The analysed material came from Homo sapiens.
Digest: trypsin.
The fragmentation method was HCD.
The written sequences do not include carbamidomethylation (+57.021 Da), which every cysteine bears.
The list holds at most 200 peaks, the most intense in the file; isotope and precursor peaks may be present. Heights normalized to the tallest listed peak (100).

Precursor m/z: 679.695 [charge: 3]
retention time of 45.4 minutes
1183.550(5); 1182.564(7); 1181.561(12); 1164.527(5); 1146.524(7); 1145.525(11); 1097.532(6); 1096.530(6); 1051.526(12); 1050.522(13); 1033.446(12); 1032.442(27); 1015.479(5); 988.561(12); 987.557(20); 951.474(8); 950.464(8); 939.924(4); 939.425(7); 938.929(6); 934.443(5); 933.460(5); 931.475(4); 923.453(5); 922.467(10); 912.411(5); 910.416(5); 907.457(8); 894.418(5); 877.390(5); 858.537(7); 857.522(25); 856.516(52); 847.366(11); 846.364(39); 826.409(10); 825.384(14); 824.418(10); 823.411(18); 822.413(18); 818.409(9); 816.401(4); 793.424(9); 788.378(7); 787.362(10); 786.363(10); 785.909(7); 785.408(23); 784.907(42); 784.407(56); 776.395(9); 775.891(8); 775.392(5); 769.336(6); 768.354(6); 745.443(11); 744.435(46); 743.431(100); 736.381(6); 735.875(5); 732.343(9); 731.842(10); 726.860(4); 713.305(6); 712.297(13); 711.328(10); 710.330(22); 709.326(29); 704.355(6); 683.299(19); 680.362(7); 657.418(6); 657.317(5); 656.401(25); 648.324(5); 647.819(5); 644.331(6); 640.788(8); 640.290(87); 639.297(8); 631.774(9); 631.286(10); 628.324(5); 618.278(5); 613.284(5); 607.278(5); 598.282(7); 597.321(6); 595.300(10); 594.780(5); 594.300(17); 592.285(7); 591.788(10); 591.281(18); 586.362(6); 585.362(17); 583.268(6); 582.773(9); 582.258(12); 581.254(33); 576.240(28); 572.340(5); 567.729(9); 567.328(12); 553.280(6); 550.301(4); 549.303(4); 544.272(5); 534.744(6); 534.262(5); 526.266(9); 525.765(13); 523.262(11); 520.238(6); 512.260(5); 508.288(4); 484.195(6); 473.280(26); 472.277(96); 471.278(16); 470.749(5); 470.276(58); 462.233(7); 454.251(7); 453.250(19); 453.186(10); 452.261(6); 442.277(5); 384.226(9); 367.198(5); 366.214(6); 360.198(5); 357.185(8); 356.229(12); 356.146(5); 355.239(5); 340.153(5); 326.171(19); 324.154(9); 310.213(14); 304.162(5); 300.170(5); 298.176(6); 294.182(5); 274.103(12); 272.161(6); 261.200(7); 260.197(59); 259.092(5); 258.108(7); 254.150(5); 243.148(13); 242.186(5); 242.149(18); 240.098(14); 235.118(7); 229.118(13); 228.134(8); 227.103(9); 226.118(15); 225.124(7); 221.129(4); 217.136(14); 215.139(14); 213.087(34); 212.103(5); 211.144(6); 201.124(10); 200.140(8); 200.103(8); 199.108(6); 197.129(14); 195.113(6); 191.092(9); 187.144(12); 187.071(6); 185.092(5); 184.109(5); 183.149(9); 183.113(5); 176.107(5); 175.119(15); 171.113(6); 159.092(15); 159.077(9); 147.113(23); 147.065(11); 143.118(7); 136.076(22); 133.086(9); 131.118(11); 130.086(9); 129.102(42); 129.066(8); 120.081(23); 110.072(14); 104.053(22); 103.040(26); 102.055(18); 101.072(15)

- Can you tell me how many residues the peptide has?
  It contains 18 residues.

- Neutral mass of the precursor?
  2036.063 Da, obtained as 3 × (m/z − 1.00728).

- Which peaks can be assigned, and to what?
  101.072 is Imm-Q | 102.055 is Imm-E | 104.053 is Imm-M | 129.102 is y1-H2O | 130.086 is y1-NH3 | 147.113 is y1 | 159.077 is internal-SA | 183.113 is internal-IS-H2O | 183.149 is internal-LP-CO | 185.092 is internal-PD-CO | 195.113 is internal-PP | 199.108 is internal-PE-CO | 200.140 is internal-NL-CO | 201.124 is internal-IS | 211.144 is internal-LP | 213.087 is internal-PD | 226.118 is b2-NH3 | 227.103 is internal-PE | 228.134 is internal-NL | 229.118 is internal-DI | 240.098 is internal-EQ-H2O | 242.186 is y2-H2O | 243.148 is b2 | 254.150 is internal-ISA-H2O | 258.108 is internal-EQ | 259.092 is internal-EE | 260.197 is y2 | 261.200 is y2 M+1 | 272.161 is internal-ISA | 324.154 is internal-PPE | 326.171 is internal-LPD | 356.146 is internal-PEE | 356.229 is internal-KNL | 357.185 is b3 | 442.277 is a4 | 452.261 is b4-H2O | 453.250 is b4-NH3 | 454.251 is b4-NH3 M+1 | 470.276 is b4 | 471.278 is b4 M+1 | 472.277 is y4 | 473.280 is y4 M+1 | 525.765 is b9++ | 526.266 is b9++ M+1 | 549.303 is y10-H2O++ | 550.301 is b5-NH3 | 567.328 is b5 | 581.254 is internal-PPEEQ | 582.258 is internal-PPEEQ M+1 | 582.773 is b10-NH3++ | 585.362 is y5 | 586.362 is y5 M+1 | 591.281 is b10++ | 591.788 is b10++ M+1 | 592.285 is b10++ M+2 | 647.819 is b11++ | 648.324 is b11++ M+1 | 656.401 is y6 | 712.297 is internal-PPEEQM | 713.305 is internal-PPEEQM M+1 | 726.860 is b13++ | 735.875 is y13++ | 736.381 is y13++ M+1 | 743.431 is y7 | 744.435 is y7 M+1 | 745.443 is y7 M+2 | 775.392 is y14-H2O++ | 775.891 is y14-NH3++ | 776.395 is b7-NH3 | 784.407 is y14++ | 784.907 is y14++ M+1 | 785.408 is y14++ M+2 | 785.909 is y14++ M+3 | 793.424 is b7 | 823.411 is b15-NH3++ | 856.516 is y8 | 857.522 is y8 M+1 | 922.467 is b8 | 987.557 is y9 | 988.561 is y9 M+1 | 1050.522 is b9 | 1051.526 is b9 M+1 | 1164.527 is b10-NH3 | 1181.561 is b10 | 1182.564 is b10 M+1

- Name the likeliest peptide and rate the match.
  NKNLPPEEQMISALPDIK
Probability correct: 99%

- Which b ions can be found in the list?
  b2, b3, b4, b5, b7, b8, b9, b10, b11 and b13.

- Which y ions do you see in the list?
  y1, y2, y4, y5, y6, y7, y8, y9, y13 and y14.

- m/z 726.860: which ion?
  That's b13++ at m/z 726.860, in other words the first 13 residues (NKNLPPEEQMISA), charge 2+.